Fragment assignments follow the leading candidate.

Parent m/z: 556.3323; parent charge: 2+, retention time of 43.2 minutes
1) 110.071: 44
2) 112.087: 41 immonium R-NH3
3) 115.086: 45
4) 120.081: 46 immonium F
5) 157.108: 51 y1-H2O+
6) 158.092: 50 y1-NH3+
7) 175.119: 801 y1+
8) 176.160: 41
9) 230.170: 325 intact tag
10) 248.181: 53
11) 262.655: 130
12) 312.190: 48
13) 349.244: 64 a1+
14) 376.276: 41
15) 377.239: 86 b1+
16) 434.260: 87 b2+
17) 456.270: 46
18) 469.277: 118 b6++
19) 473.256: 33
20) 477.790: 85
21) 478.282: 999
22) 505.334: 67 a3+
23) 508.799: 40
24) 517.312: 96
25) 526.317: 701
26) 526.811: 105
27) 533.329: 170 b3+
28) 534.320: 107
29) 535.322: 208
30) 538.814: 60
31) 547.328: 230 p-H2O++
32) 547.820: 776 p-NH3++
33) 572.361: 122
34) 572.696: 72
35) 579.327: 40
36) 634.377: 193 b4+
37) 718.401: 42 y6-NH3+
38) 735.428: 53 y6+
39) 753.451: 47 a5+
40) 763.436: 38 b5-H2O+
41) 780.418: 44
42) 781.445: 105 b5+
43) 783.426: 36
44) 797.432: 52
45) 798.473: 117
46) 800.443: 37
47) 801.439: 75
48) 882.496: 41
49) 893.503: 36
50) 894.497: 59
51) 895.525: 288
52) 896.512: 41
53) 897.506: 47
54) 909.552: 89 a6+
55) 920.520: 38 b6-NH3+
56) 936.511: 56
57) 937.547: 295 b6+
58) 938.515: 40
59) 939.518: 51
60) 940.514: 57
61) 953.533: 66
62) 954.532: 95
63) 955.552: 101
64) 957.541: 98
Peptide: [+229.1629]-FGVTFRR (95%)
Modifications: a TMT 6/10/11-plex tag on the N-terminus
Calculated mass: 1110.6501 Da
Precursor error: -0.0 ppm
Share of listed intensity explained: 46%
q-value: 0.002
Protein's organism: Mus musculus
Precursor neutral mass: 1110.650 Da
Order not fixed by the main ion series: none

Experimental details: The origin of the sample is Mus musculus. Sample conditions: strain: C57BL/6J; material: quadriceps muscle; extract: TiO2 phosphopeptide enrichment (acetyl-lysine flow-through); sex: male; mixed groups: young, aged, aged + Corylin, pooled reference. Enzyme used for proteolysis: trypsin. MS/MS acquired on Orbitrap Fusion Lumos.